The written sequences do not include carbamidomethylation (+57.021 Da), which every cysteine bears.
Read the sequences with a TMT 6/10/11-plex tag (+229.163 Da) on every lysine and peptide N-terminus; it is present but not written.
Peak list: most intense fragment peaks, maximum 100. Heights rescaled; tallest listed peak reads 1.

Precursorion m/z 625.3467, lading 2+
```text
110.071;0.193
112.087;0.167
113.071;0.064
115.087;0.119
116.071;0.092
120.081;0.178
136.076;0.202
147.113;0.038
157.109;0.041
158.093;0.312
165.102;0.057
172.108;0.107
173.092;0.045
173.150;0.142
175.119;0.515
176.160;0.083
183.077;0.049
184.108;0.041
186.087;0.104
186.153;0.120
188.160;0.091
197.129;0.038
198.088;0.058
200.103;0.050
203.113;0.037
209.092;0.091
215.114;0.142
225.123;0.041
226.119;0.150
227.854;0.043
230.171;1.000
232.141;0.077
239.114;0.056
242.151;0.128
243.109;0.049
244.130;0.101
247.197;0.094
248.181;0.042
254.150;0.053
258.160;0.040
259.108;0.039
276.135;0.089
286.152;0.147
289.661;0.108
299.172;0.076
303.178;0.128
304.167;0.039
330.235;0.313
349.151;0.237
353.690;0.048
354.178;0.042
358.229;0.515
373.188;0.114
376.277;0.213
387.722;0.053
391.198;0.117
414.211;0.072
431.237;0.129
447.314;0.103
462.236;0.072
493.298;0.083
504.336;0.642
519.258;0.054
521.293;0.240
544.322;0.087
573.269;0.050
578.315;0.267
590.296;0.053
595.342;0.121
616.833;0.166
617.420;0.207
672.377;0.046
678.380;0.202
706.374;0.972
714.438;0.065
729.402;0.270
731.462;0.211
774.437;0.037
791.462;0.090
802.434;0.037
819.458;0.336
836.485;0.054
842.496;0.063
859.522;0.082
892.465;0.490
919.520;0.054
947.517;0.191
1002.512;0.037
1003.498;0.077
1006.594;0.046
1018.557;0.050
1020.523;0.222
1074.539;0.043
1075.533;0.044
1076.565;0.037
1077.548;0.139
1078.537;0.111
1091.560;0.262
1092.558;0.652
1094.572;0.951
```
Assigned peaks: 175.119 (y1) | 232.141 (y2) | 303.178 (y3) | 431.237 (y4) | 544.322 (y5) | 672.377 (y6) | 729.402 (y7) | 892.465 (y8) | 358.229 (b1) | 521.293 (b2) | 578.315 (b3) | 706.374 (b4) | 819.458 (b5) | 947.517 (b6) | 1018.557 (b7) | 157.109 (y1-H2O) | 158.093 (y1-NH3) | 215.114 (y2-NH3) | 286.152 (y3-NH3) | 414.211 (y4-NH3) | 802.434 (b5-NH3) | 330.235 (a1) | 493.298 (a2) | 678.380 (a4) | 791.462 (a5) | 919.520 (a6) | 616.833 (prec-NH3^2+) | 299.172 (GQL internal) | 349.151 (YGQ internal) | 462.236 (YGQL internal) | 112.087 (immonium R-NH3) | 136.076 (immonium Y) | 230.171 (intact tag)
Best match: QYGQLQAGR
ID confidence: 99%
Formula: C51[13C]4H89N16[15N]O16 | Calculated monoisotopic mass: 1248.6778 Da | Precursor error: +0.9 ppm | Matched intensity: 50% | From protein: Terribly reduced optic lobes, isoform BD (trol, A0ACD4DAU3) | Species: Drosophila melanogaster | Stretches of unproven order: none

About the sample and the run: The sample was prepared from Drosophila melanogaster. Sample details: extract: iPOND streptavidin pull-down of EdU-labelled nascent chromatin; multiplexed conditions: EdU pulse and thymidine chase replicates. Proteolytic enzyme: trypsin. The spectra were recorded with HCD fragmentation.